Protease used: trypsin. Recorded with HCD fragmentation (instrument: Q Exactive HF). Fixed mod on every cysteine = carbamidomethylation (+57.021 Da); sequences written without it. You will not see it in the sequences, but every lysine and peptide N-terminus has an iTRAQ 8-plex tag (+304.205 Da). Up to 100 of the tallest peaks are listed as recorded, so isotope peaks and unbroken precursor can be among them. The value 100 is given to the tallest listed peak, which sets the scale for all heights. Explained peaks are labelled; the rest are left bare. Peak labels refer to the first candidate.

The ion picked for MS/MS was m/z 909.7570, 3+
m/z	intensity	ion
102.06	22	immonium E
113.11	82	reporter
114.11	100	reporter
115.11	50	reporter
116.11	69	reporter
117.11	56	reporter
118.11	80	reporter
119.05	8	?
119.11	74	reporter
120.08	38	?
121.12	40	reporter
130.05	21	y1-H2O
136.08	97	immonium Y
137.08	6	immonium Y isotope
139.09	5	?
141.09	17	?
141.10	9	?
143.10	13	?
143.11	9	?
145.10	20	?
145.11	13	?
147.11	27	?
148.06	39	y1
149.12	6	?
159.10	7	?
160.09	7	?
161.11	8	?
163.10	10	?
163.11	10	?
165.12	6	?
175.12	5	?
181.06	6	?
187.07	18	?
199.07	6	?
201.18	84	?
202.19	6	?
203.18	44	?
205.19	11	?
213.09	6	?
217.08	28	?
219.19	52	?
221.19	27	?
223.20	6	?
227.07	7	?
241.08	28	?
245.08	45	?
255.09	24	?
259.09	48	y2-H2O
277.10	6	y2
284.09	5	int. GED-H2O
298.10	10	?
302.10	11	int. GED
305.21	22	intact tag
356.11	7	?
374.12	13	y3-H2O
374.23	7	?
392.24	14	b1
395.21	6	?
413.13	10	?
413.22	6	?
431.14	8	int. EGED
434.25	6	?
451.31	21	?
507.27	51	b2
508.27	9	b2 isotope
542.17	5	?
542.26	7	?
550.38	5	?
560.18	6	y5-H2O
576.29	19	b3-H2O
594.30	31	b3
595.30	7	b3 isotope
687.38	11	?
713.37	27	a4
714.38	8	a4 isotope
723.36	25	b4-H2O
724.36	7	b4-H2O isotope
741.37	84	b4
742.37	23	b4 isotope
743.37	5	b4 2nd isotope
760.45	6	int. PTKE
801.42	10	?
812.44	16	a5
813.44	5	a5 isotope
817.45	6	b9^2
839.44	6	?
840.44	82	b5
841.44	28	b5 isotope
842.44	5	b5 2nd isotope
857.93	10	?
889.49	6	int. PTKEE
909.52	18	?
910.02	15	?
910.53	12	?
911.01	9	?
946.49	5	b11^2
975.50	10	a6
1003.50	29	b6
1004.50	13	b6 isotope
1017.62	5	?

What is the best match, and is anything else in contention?
SN[Deamidated]SFVYPTKEEEEGEDEE [99%]

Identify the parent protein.
Large ribosomal subunit protein bL32 (rpmF, B3DFA5), residues 43 to 60.

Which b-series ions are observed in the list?
b1, b2, b3, b4, b5, b6, b9 and b11.